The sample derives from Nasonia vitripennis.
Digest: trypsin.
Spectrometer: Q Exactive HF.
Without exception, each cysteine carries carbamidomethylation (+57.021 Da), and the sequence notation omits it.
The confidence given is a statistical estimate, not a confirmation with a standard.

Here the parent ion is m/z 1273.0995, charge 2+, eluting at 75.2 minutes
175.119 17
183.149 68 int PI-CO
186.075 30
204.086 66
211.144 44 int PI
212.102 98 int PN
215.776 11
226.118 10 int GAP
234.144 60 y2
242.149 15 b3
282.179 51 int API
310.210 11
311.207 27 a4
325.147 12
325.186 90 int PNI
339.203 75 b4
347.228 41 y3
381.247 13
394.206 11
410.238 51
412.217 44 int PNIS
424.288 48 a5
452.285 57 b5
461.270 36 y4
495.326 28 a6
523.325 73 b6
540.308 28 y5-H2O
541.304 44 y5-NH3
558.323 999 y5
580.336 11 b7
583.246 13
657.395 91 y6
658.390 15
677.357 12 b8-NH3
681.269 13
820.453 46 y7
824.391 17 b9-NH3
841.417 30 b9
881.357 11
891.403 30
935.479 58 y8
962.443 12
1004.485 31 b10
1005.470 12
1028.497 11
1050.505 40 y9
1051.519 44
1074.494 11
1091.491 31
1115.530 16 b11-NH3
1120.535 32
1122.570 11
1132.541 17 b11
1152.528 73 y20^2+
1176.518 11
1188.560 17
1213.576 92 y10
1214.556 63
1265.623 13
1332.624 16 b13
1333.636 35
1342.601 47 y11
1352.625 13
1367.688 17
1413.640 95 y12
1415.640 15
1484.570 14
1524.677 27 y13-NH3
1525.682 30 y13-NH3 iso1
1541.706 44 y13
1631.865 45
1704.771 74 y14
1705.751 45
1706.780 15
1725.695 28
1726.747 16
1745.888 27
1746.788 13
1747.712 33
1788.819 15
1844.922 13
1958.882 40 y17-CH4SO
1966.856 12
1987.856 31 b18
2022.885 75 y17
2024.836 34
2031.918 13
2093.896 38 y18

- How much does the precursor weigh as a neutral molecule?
  2544.184 Da, which is the difference m/z − 1.00728 multiplied by 2.

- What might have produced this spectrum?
  LGAPIAGNM(ox)YQAEYDDYVPNISK, probability 0.99